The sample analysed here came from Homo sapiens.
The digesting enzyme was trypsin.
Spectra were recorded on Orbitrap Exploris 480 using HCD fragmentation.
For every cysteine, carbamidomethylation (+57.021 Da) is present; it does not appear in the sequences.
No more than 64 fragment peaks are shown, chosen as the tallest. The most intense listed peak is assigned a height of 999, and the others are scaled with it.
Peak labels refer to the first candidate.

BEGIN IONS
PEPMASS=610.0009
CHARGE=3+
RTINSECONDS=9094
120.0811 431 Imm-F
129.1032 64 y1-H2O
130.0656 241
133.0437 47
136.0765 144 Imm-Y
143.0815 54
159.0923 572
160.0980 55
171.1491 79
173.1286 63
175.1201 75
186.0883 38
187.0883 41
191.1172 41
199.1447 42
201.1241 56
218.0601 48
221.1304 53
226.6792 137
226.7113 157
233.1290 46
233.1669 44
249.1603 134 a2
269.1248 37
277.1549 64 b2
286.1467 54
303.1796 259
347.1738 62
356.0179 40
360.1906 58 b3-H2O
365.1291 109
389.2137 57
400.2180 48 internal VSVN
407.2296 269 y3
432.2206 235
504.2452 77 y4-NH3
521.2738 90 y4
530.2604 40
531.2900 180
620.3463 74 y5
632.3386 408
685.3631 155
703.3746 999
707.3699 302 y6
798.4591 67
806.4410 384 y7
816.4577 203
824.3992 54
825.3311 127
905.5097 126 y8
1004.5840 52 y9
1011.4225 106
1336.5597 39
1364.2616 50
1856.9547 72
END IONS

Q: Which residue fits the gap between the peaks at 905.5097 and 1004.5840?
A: The peaks are 99.0743 apart, matching valine (V) with residue mass 99.0684.

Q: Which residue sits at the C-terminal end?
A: Lysine, symbol K.

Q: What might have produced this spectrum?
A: IYTFIGEVVVSVNPYK - 99%

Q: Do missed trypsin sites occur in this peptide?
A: Missed sites: 0.

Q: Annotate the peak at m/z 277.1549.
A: m/z: 277.1549 | Ion: b2 | Description: the first 2 residues (IY), charge 1+